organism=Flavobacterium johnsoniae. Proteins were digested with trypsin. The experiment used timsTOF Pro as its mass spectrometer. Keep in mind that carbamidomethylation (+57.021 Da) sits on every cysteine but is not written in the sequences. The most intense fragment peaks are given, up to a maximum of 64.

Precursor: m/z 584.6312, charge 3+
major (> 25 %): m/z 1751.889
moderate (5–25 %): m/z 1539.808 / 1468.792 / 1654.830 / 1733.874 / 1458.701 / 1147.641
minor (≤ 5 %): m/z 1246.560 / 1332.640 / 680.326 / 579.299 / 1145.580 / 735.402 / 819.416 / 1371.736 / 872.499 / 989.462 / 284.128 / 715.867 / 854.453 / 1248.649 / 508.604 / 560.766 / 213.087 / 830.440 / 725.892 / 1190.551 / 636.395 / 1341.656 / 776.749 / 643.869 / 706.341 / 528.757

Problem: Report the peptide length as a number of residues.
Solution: Peptide length = 16 residues.

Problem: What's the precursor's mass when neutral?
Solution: Subtract 1.00728 from the m/z and multiply the result by 3: 1750.872 Da.

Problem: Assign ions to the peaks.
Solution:
- 1751.889: p+
- 1539.808: y14+
- 1468.792: y13+
- 1654.830: y15+
- 1458.701: b14+
- 1147.641: y10+
- 1246.560: b12+
- 680.326: b13++
- 819.416: y15-NH3++
- 1371.736: y12+
- 872.499: y8+
- 284.128: b3+
- 213.087: b2+
- 725.892: y13-H2O++
- 1341.656: b13-H2O+

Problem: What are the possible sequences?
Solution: PDAPSHFQHTAGLVFK 99%